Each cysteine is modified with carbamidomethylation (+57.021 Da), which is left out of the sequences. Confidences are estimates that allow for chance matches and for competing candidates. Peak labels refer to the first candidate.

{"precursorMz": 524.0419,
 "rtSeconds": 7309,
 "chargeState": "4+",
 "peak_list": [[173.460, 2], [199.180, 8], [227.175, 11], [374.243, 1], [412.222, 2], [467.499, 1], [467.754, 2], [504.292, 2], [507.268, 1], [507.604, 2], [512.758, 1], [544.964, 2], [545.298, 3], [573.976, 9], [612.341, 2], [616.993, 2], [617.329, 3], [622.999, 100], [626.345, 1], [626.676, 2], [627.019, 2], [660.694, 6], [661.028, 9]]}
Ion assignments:
* 199.180 = a2
* 227.175 = b2
* 374.243 = b3
* 412.222 = y11^3+
* 467.499 = y16^4+
* 467.754 = y16^4+ M+1
* 504.292 = b13^3+
* 507.268 = y13^3+
* 507.604 = y13^3+ M+1
* 512.758 = y9^2+
* 544.964 = y14^3+
* 545.298 = y14^3+ M+1
* 573.976 = y15^3+
* 622.999 = y16^3+
* 660.694 = y17^3+
* 661.028 = y17^3+ M+1
Peptide candidates:
1. ILFSIREPIAN[Deamidated]RVFSSSR (fair)

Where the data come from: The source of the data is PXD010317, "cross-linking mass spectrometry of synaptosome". Species sampled: Mus musculus. enzyme=trypsin. Peptides were fragmented with CID and the spectra were recorded on LTQ Orbitrap Elite.